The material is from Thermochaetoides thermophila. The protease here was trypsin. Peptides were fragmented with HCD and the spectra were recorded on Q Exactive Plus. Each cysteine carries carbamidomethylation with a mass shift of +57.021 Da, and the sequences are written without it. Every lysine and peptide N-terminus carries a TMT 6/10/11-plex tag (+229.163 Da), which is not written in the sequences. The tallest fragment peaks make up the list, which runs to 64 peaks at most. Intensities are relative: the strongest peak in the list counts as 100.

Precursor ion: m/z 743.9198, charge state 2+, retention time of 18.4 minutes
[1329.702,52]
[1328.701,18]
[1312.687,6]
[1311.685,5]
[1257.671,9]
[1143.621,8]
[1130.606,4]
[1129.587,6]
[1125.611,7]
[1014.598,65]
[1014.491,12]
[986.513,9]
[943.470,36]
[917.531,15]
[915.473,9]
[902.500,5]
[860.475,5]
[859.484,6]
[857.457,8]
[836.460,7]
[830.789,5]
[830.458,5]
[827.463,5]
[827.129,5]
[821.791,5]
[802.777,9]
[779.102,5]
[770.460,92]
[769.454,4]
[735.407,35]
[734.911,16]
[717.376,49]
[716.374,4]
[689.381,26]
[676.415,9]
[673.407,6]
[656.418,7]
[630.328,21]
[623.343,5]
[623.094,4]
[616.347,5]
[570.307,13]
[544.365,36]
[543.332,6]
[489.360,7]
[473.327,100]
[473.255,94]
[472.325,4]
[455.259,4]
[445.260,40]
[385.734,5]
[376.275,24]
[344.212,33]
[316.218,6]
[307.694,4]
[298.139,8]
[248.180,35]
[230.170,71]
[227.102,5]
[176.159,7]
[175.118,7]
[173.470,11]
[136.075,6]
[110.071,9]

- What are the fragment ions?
  y2 473.327, b2 473.255, y5 770.460, tag ion 230.170, b4 717.376, a2 445.260, y3 544.365, b6 943.470, precursor-NH3++ 735.407, b1 344.212, a4 689.381, y1 376.275, precursor-H2O++ 734.911, y6 917.531, b3 570.307, a6 915.473, y8 1143.621, internal-PEA 298.139, y8-H2O 1125.611, a1 316.218, y4 673.407, internal-EP 227.102, y5++ 385.734

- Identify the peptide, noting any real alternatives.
  NEPFPEAPK, probability 99%